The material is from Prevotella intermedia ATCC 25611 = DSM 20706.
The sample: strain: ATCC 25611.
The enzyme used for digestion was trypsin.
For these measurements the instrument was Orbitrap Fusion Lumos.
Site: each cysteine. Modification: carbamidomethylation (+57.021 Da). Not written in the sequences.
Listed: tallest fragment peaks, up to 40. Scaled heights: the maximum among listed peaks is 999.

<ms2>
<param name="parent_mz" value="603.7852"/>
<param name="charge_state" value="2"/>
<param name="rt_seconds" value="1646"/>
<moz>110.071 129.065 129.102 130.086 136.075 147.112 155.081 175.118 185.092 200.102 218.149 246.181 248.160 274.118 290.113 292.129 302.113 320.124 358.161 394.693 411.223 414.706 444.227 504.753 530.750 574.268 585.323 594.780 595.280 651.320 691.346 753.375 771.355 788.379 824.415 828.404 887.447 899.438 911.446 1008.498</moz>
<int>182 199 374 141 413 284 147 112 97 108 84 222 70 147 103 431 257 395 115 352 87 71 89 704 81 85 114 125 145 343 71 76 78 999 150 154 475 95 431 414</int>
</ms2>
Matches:
#1 GSYAHYYFAK (90%)
Formula: C59H75N13O15 | Monoisotopic mass: 1205.5506 Da | Mass error: +4.4 ppm | Intensity explained: 25% | Measured neutral mass: 1205.556 Da | Residues whose order the peaks leave open: G1-Y3, Y6-F8
Interpreted peaks:
147.112: y(1)
218.149: y(2)
691.346: y(5)
828.404: y(6)
414.706: y(6)^2
899.438: y(7)
129.102: y(1)-18
130.086: y(1)-17
290.113: b(3)-18
594.780: precursor-18^2
110.071: immonium H
136.075: immonium Y
595.280: precursor-18^2 iso1